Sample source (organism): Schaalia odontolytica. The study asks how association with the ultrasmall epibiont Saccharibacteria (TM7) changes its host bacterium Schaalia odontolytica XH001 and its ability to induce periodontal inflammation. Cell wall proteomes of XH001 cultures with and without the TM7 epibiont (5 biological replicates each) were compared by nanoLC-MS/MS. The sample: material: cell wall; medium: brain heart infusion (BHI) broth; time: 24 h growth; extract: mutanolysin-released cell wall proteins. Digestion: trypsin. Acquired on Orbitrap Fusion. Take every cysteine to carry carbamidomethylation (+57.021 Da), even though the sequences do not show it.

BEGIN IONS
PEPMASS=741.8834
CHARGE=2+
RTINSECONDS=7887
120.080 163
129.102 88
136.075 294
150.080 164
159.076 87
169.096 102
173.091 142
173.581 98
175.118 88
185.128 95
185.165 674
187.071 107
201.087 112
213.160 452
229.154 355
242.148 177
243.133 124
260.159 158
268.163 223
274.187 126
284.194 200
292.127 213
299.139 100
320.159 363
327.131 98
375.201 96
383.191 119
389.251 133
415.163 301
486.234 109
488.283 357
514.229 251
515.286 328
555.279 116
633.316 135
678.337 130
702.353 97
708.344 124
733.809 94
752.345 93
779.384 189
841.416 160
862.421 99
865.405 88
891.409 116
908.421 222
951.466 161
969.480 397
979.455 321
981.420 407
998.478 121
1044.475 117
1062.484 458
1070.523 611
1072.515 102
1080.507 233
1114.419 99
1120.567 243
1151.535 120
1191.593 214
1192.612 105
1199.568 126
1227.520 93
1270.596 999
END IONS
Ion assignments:
841.42  y9
969.48  y11
1070.52  y12
1199.57  y13
1270.60  y14
213.16  b2
284.19  b3
1120.57  b12
1191.59  b13
173.09  y2-18
951.47  y11-18
185.17  a2
Candidate peptides:
* VIAETGAGQHGVATAT [fairly confident]
Modified residues: none; Chemical formula: C62H103N19O23; Calculated mass: 1481.7474 Da; Error: +3.3 ppm; Matched intensity: 33%; Backbone bonds with an ion: 7 of 15; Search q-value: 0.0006; From protein: Tryptophan synthase beta chain (trpB, A0A2X0VGB2); Protein's organism: Schaalia odontolytica; Measured neutral mass: 1481.752 Da; Termini: one end was not made by the enzyme